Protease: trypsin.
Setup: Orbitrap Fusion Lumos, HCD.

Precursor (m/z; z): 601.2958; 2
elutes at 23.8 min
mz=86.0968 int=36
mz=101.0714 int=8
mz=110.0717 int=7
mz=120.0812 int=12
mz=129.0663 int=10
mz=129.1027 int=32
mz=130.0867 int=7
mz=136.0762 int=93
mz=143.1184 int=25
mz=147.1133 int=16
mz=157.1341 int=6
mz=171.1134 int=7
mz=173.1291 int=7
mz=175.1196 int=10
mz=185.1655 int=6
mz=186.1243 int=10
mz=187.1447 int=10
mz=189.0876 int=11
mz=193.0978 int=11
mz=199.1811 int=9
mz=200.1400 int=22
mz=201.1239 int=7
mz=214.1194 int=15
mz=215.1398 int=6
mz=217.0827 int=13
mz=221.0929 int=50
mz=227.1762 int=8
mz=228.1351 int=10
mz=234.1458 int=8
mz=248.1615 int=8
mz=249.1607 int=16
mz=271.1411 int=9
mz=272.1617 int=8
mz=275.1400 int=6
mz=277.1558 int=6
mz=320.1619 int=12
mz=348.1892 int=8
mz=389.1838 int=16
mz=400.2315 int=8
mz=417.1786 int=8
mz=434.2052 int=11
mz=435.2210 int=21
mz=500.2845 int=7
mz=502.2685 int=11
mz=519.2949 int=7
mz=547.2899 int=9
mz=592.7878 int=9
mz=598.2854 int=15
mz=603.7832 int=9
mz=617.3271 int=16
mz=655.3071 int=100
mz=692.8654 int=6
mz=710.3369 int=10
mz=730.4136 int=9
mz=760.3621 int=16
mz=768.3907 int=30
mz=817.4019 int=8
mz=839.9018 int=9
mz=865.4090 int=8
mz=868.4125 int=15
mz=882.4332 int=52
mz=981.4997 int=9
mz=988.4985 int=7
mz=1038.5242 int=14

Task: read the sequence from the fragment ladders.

In neutral form, the 2+ precursor at m/z 601.2958 has a mass of 1200.577 Da.

y ladder from the C-terminus, baseline water + proton = 19.018:
y1 147.1133: +128.0955 = K
y2 234.1458: +87.0325 = S
y3 348.1892: +114.0434 = N
y4 435.2210: +87.0318 = S
y5 598.2854: +163.0644 = Y
y6 655.3071: +57.0217 = G
y7 768.3907: +113.0836 = L/I
y8 882.4332: +114.0425 = N
y9 981.4997: +99.0665 = V
y10 1038.5242: +57.0245 = G
Delta (MH+ - last y): 163.06 = Y

The b series goes from the N-terminus, and its starting value is a proton (1.007):
b2 221.0929: +220.0856 = a gap that may be G + Y (this step gives no order)
b3 320.1619: +99.0690 = V
b4 434.2052: +114.0433 = N
b5 547.2899: +113.0847 = L/I

The peptide that matches is YGVNLGYSNSK, with a calculated mass of 1200.578 Da. The masses do not tell L from I, so that choice is not read from the ladders.

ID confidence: high, 99%
Annotation: 147.11: y1+; 234.15: y2+; 348.19: y3+; 435.22: y4+; 598.29: y5+; 655.31: y6+; 768.39: y7+; 882.43: y8+; 981.50: y9+; 1038.52: y10+; 221.09: b2+; 320.16: b3+; 434.21: b4+; 547.29: b5+; 129.10: y1-H2O+; 130.09: y1-NH3+; 865.41: y8-NH3+; 417.18: b4-NH3+; 193.10: a2+; 519.29: a5+; 592.79: precursor-NH3++; 143.12: int. LG-CO; 171.11: int. LG; 186.12: int. VN-CO; 200.14: int. NL-CO; 214.12: int. VN; 228.14: int. NL; 271.14: int. GVN; 86.10: imm(L/I); 136.08: imm(Y)